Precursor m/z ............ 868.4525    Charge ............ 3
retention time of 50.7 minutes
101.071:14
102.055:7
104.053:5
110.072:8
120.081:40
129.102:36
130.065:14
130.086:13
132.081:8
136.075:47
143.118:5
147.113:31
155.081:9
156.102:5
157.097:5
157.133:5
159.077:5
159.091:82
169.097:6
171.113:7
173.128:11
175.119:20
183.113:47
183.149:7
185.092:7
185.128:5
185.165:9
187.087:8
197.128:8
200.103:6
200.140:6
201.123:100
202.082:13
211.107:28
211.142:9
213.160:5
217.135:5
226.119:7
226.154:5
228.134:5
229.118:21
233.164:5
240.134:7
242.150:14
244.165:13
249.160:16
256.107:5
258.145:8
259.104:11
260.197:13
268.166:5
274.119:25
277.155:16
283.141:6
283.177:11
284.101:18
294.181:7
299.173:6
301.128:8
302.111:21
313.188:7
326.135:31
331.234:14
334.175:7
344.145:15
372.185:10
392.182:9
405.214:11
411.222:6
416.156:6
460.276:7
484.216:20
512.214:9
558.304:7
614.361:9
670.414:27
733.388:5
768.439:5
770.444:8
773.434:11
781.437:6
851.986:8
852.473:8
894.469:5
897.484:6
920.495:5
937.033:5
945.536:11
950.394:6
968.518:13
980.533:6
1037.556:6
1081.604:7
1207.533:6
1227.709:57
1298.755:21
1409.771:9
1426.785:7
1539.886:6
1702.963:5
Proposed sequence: unassigned

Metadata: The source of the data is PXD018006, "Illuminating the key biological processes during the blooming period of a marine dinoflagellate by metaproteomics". Species of origin: Prorocentrum donghaiense. Conditions of this sample: material: cells (field phytoplankton); setting: coastal sea, dinoflagellate bloom area; extract: tryptic peptides, high-pH reversed-phase fraction. The sample was digested using trypsin. Recorded with HCD fragmentation (instrument: Q Exactive HF).